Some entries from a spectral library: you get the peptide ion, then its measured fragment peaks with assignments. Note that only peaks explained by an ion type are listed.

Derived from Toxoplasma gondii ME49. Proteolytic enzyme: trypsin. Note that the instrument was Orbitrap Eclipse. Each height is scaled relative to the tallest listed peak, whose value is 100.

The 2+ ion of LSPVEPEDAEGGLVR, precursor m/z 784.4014
(169.133, 14) "internal PV-CO"
(175.118, 7) "y1"
(197.128, 18) "internal PV"
(326.172, 19) "internal PVE"
(521.764, 8) "y10^2"
(684.343, 10) "y13^2"
(701.401, 11) "y7"
(816.424, 7) "y8"
(945.477, 6) "y9"
(1042.519, 100) "y10"
(1171.557, 26) "y11"
Conf.: confident, 99%

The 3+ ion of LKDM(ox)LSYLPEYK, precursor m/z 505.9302
(129.102, 30) "y1-H2O"
(130.087, 6) "y1-NH3"
(136.075, 34) "Imm-Y"
(147.113, 19) "y1"
(199.109, 8) "internal PE-CO"
(201.123, 10) "internal LS"
(227.103, 29) "internal PE"
(263.070, 9) "internal DM(ox)"
(268.640, 17) "y4^2"
(292.165, 6) "y2-H2O"
(310.176, 46) "y2"
(390.168, 13) "internal PEY"
(421.207, 11) "y3-H2O"
(439.215, 6) "y3"
(536.273, 100) "y4"
(617.336, 6) "b5"
(649.355, 15) "y5"
(704.365, 12) "b6"
(803.434, 7) "b7-CH4SO"
(812.415, 13) "y6"
(867.430, 24) "b7"
Conf.: confident, 99%